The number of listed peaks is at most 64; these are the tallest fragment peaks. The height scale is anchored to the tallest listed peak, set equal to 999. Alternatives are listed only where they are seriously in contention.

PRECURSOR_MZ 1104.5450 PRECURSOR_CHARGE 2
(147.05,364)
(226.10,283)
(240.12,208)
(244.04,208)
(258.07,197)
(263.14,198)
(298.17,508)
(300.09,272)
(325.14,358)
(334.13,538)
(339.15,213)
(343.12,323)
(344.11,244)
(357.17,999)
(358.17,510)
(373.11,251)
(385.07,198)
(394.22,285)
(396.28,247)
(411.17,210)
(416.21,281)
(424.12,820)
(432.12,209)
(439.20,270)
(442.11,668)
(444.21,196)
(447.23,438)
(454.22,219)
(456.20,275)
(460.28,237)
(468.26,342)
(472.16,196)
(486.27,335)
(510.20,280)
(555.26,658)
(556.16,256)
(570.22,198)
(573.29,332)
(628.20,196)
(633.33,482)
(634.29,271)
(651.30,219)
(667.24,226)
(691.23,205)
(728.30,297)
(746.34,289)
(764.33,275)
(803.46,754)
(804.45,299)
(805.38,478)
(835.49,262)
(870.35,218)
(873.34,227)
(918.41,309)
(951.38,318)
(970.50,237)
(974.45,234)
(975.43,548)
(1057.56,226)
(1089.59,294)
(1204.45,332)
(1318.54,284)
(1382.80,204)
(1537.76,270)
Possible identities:
1. DTVSGIVFADNNGN(+0.98)GLFEPLK - highly likely
2. DTVSGIVFADNN(+0.98)GNGLFEPLK - less likely
Modified residues: deamidation on N14
Molecular formula: C98H150N24O34
Monoisotopic mass: 2207.0746 Da
Share of listed intensity explained: 43%
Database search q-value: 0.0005
Precursor neutral mass: 2207.075 Da
Explained peaks under the best match:
(147.05,364) <y1>
(226.10,283) <none>
(240.12,208) <none>
(244.04,208) <none>
(258.07,197) <none>
(263.14,198) <none>
(298.17,508) <b3-H2O>
(300.09,272) <none>
(325.14,358) <none>
(334.13,538) <none>
(339.15,213) <y3-H2O>
(343.12,323) <none>
(344.11,244) <none>
(357.17,999) <y3>
(358.17,510) <none>
(373.11,251) <none>
(385.07,198) <b4-H2O>
(394.22,285) <none>
(396.28,247) <none>
(411.17,210) <none>
(416.21,281) <none>
(424.12,820) <none>
(432.12,209) <a5>
(439.20,270) <none>
(442.11,668) <b5-H2O>
(444.21,196) <none>
(447.23,438) <none>
(454.22,219) <none>
(456.20,275) <none>
(460.28,237) <b5>
(468.26,342) <y4-H2O>
(472.16,196) <none>
(486.27,335) <y4>
(510.20,280) <none>
(555.26,658) <b6-H2O>
(556.16,256) <b6-H2O M+1>
(570.22,198) <none>
(573.29,332) <b6>
(628.20,196) <none>
(633.33,482) <y5>
(634.29,271) <none>
(651.30,219) <none>
(667.24,226) <none>
(691.23,205) <none>
(728.30,297) <y6-H2O>
(746.34,289) <y6>
(764.33,275) <none>
(803.46,754) <y7>
(804.45,299) <y7 M+1>
(805.38,478) <none>
(835.49,262) <none>
(870.35,218) <none>
(873.34,227) <none>
(918.41,309) <y8>
(951.38,318) <none>
(970.50,237) <none>
(974.45,234) <none>
(975.43,548) <y9>
(1057.56,226) <none>
(1089.59,294) <y10>
(1204.45,332) <none>
(1318.54,284) <y12>
(1382.80,204) <none>
(1537.76,270) <none>

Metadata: Sample: Trichodesmium erythraeum IMS101. Conditions of this sample: strain: IMS101. The proteins underwent trypsin digestion. Instrument: Orbitrap Fusion. Fragment m/z values are accurate only to about 0.5.